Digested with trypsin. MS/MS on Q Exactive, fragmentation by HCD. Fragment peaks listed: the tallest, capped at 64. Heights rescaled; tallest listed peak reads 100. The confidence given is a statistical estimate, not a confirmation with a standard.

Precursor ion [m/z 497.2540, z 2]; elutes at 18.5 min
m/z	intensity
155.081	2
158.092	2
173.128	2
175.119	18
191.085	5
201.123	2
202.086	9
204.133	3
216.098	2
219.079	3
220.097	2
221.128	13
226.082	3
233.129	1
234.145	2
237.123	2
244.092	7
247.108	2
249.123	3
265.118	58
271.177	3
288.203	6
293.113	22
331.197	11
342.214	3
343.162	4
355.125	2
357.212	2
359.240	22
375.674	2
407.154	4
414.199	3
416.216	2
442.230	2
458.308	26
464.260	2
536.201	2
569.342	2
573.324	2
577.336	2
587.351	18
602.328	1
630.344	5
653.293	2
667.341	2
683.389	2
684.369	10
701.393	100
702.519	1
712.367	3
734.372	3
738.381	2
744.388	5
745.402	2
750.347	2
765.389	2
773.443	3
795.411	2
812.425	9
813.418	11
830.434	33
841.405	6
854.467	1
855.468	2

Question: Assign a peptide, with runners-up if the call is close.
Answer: YENEVALR, 99%

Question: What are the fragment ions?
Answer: 158.092 [y1-NH3], 175.119 [y1], 216.098 [EN-CO internal], 226.082 [EN-H2O internal], 244.092 [EN internal], 265.118 [a2], 271.177 [y2-NH3], 288.203 [y2], 293.113 [b2], 342.214 [y3-NH3], 343.162 [NEV internal], 359.240 [y3], 407.154 [b3], 414.199 [NEVA internal], 458.308 [y4], 536.201 [b4], 569.342 [y5-H2O], 587.351 [y5], 683.389 [y6-H2O], 684.369 [y6-NH3], 701.393 [y6], 812.425 [y7-H2O], 830.434 [y7]

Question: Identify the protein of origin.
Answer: Keratin, type I cytoskeletal 10 (KRT10, P13645, Homo sapiens), residues 238 to 245.

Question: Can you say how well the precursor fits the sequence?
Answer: By calculation the m/z is 497.2536, which means an error of +0.7 ppm.

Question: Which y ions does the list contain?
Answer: y1, y2, y3, y4, y5, y6 and y7.

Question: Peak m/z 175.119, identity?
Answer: m/z 175.119 is due to y1, that is, the last residue (R), charge 1+.